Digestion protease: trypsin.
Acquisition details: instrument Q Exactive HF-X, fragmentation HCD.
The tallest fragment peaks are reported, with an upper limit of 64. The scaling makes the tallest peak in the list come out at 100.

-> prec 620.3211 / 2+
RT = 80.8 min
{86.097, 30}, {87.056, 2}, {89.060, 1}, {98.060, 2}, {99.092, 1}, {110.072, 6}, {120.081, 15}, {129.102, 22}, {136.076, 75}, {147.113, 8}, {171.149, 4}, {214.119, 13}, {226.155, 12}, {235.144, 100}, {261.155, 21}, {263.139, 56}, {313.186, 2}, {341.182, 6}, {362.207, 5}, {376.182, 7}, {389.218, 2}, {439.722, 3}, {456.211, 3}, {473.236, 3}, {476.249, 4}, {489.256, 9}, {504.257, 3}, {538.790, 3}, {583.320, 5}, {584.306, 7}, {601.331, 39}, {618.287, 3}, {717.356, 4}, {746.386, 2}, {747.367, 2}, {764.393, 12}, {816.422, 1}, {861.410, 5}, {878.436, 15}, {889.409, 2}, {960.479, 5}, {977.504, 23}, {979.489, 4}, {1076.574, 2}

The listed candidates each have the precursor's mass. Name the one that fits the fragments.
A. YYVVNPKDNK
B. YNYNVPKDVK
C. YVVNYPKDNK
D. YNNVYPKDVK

C
Matches (b and y ions) = 7 for A, 3 for B, 15 for C and 3 for D.

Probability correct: 0.99
Identified fragments: {"y1": 147.11, "y2": 261.16, "y3": 376.18, "y5": 601.33, "y6": 764.39, "y7": 878.44, "y7^2+": 439.72, "y8": 977.50, "y8^2+": 489.26, "y9": 1076.57, "y9^2+": 538.79, "b2": 263.14, "b3": 362.21, "b4": 476.25, "b8": 979.49, "y1-H2O": 129.10, "y5-H2O": 583.32, "y5-NH3": 584.31, "y6-H2O": 746.39, "y6-NH3": 747.37, "y7-NH3": 861.41, "y8-NH3": 960.48, "a2": 235.14, "int. VN": 214.12, "int. PK": 226.16, "int. VVN": 313.19, "int. PKD": 341.18, "int. YPK": 389.22, "immonium N": 87.06, "immonium Y": 136.08}